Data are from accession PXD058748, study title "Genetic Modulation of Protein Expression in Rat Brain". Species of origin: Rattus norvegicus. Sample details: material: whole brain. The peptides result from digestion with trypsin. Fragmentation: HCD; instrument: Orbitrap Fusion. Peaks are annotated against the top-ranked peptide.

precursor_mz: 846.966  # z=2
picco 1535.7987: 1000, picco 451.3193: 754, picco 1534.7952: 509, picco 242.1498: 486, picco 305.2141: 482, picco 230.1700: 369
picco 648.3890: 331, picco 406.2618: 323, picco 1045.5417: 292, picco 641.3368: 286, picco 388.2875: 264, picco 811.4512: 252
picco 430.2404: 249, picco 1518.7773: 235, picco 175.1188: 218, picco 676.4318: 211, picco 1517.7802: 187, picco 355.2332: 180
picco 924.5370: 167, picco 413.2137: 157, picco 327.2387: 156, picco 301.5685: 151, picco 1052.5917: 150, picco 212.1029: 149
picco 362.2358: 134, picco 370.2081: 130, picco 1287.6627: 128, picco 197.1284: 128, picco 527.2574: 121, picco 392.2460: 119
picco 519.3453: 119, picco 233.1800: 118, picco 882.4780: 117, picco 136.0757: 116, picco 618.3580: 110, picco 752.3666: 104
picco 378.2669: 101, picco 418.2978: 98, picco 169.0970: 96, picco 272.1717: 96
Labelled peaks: {"y1": 175.12, "y4": 430.24, "y6": 641.34, "y8": 882.48, "y9": 1045.54, "y11": 1287.66, "b1": 406.26, "b2": 519.35, "b3": 648.39, "b4": 811.45, "b5": 924.54, "b6": 1052.59, "y4-NH3": 413.21, "y5-NH3": 527.26, "y7-NH3": 752.37, "a1": 378.27, "Y immonium": 136.08, "tag ion": 305.21}
Peptide: [TMTpro]-TIEYLQPNPASR (near certain, 99%)
PTMs: a TMTpro tag on the N-terminus; Chemical formula: C69[13C]7H122N18[15N]2O23; Bond coverage: 8 of 11; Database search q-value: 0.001; Measured neutral mass: 1691.917 Da; Order not fixed by the main ion series: P7-N8, P9-S11